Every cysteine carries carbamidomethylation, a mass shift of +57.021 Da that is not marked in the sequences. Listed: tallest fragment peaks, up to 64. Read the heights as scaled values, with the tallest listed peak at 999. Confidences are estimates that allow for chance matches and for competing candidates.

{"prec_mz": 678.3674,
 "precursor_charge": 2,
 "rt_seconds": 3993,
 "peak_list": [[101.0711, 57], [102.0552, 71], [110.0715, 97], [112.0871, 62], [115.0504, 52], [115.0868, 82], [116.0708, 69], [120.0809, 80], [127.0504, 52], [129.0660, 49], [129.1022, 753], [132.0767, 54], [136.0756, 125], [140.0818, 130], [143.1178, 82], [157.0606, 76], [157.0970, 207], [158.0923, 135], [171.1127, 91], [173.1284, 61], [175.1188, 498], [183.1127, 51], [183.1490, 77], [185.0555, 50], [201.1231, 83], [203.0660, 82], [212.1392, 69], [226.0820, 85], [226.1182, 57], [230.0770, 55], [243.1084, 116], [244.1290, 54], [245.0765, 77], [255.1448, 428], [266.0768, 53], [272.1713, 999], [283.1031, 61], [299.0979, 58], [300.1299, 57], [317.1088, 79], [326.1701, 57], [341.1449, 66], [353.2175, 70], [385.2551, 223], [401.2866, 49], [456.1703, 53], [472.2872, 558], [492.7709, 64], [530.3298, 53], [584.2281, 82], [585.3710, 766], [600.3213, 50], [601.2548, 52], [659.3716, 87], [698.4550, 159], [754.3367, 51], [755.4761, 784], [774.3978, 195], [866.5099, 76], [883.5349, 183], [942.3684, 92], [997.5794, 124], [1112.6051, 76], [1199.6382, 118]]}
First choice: GVSDNQGILSIPR
Confidence in the match: almost certain
Calculated mass: 1354.7205 Da
Error: -0.2 ppm
Matched intensity: 79%
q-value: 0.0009
Measured neutral mass: 1354.720 Da
Peptide ends: one end was not made by the enzyme
Order taken from the database: G1-V2
Peak assignments:
imm Q	101.0711
imm R-NH3	112.0871
a2	129.1022
int. GI-CO	143.1178
b2	157.0970
y1-NH3	158.0923
int. GI	171.1127
int. LS-CO	173.1284
y1	175.1188
int. LS-H2O	183.1127
int. SD-H2O	185.0555
int. LS	201.1231
int. SD	203.0660
b3-H2O	226.1182
int. DN	230.0770
int. NQ	243.1084
b3	244.1290
y2-NH3	255.1448
y2	272.1713
int. SDN-H2O	299.0979
int. NQG	300.1299
int. SDN	317.1088
b4-H2O	341.1449
y3	385.2551
b5-NH3	456.1703
y4	472.2872
b6-NH3	584.2281
y5	585.3710
y11++	600.3213
b6	601.2548
y6	698.4550
b8-NH3	754.3367
y7	755.4761
y8-NH3	866.5099
y8	883.5349
y9	997.5794
y10	1112.6051
y11	1199.6382

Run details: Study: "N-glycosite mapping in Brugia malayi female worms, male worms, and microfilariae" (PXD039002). Sampled organism(s): Brugia malayi. Sample details: material: microfilariae; time: microfilariae; treatment: PNGase F deglycosylation in 18O water; extract: total tryptic peptides (no enrichment). Digestion was done with trypsin. Instrument used: Q Exactive. Fragmentation used: HCD.